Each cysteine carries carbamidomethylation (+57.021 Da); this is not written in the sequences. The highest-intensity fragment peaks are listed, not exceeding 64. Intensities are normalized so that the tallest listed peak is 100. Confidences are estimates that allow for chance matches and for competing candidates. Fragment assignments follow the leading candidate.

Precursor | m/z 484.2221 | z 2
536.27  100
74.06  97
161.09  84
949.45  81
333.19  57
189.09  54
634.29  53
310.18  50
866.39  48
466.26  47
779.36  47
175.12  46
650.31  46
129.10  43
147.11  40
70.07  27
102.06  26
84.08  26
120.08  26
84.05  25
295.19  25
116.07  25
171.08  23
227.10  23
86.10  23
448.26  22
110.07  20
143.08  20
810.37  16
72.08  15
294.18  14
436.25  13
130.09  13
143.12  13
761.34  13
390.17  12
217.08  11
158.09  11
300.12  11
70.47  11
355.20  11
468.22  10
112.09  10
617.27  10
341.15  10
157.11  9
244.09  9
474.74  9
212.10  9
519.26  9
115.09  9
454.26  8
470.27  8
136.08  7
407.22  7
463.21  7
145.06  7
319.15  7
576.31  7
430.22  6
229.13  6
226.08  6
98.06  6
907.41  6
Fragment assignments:
y1 147.11
y2 310.18
y4 536.27
y5 650.31
y6 779.36
y7 866.39
b2 189.09
y1-H2O 129.10
y1-NH3 130.09
y6-H2O 761.34
b2-H2O 171.08
b3-H2O 300.12
a1 74.06
a2 161.09
int(NP) 212.10
int(SE) 217.08
int(EN-H2O) 226.08
int(PE) 227.10
int(EN) 244.09
int(ENP) 341.15
int(PEY) 390.17
Imm-P 70.07
Imm-E-H2O 84.05
Imm-K-NH3 84.08
Imm-E 102.06
Imm-Y 136.08
Assignment: TSENPEYK
Match confidence: 0.99
Modified residues: none | Formula: C41H62N10O17 | Precursor mass error: +0.2 ppm | Cleavages seen: 6 of 7 | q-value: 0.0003 | Residues the ladder does not order: P5-E6

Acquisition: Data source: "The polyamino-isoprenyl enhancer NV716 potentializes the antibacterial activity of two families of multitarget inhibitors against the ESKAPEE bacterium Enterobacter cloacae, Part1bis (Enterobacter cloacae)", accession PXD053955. The analysed material came from Enterobacter cloacae. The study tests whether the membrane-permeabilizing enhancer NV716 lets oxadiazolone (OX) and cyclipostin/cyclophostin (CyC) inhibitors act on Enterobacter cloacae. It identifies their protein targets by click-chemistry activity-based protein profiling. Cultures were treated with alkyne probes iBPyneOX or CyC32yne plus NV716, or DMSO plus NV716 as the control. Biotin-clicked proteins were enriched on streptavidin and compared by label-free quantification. Conditions of this sample: strain: ATCC 23355; material: cell lysate; extract: streptavidin enrichment of click-labelled proteins. Proteins were proteolysed with trypsin. The peptides were measured on Q Exactive Plus. Fragment peaks have been charge-reduced to 1+ wherever their charge could be determined.